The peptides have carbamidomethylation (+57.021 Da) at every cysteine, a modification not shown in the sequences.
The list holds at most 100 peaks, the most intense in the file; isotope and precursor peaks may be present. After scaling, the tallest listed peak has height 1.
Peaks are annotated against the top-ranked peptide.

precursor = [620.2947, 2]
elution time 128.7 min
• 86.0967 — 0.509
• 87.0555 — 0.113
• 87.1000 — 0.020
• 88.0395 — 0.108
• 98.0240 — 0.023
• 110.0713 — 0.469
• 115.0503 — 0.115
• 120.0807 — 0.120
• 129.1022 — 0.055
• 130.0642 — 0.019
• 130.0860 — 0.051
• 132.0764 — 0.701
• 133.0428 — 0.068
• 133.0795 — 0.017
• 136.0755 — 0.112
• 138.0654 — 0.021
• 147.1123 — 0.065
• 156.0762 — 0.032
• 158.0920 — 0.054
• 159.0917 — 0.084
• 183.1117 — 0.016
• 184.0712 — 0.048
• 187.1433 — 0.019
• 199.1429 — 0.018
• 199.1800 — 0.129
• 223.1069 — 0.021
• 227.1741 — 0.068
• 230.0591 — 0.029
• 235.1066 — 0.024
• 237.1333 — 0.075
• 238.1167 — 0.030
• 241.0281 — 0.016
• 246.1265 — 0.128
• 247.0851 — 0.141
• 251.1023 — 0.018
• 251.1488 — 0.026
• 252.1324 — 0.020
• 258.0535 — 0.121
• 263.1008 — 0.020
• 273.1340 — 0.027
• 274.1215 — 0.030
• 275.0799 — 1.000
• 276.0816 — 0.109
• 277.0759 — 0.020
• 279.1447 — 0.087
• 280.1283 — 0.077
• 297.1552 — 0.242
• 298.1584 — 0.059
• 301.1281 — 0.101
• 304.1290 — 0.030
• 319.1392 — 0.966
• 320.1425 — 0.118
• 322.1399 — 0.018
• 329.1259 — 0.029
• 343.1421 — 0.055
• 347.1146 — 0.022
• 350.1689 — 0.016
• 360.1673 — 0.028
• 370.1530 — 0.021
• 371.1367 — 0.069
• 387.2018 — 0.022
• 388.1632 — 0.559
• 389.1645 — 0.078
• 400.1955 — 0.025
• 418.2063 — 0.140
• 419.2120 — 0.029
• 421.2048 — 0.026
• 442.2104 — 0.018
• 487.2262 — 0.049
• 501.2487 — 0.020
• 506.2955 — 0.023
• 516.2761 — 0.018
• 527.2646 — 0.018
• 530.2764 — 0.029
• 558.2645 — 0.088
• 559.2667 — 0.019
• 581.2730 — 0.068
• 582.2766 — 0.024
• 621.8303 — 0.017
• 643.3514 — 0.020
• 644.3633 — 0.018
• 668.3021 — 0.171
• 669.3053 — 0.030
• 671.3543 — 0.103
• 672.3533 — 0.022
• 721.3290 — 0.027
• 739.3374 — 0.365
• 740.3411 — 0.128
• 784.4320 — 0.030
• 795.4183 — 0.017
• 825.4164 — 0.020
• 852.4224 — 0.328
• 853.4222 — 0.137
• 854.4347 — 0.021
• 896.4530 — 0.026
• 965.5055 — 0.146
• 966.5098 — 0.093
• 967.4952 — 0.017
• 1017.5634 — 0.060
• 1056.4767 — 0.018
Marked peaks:
  86.0967 imm L/I
  87.0555 a1
  87.1000 imm L/I M+1
  110.0713 imm H
  133.0428 imm C(cam)
  136.0755 imm Y
  199.1800 internal LL-28
  223.1069 internal SY-28
  227.1741 internal LL
  237.1333 internal VH
  246.1265 internal CL-28
  247.0851 a2
  251.1023 internal SY
  258.0535 b2-17
  274.1215 internal CL
  275.0799 b2
  276.0816 b2 M+1
  301.1281 y2-18
  304.1290 internal ASY-18
  319.1392 y2
  320.1425 y2 M+1
  322.1399 internal ASY
  350.1689 internal SYV
  360.1673 a3
  370.1530 b3-18
  371.1367 b3-17
  387.2018 internal CLL
  388.1632 b3
  389.1645 b3 M+1
  400.1955 y3-18
  418.2063 y3
  419.2120 y3 M+1
  421.2048 internal ASYV
  487.2262 internal SYVH
  501.2487 b4
  581.2730 y4
  582.2766 y4 M+1
  668.3021 y5
  669.3053 y5 M+1
  721.3290 y6-18
  739.3374 y6
  740.3411 y6 M+1
  852.4224 y7
  853.4222 y7 M+1
  965.5055 y8
  966.5098 y8 M+1
Interpretation: NCLLASYVHY
Estimated probability: 99%
Modifications: only the fixed ones
Elemental formula: C56H82N14O16S
Precursor error: -0.4 ppm
Matched intensity: 70%
Order not shown by the fragments: N1-C2, H9-Y10

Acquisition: Sample species: Homo sapiens. Sample details: strain: K562; treatment: none (nuclear proteome); extract: nuclear extract, FASP digest; method: label-free, SAX fractionation; fraction: SAX pH 6. Frag. method: HCD.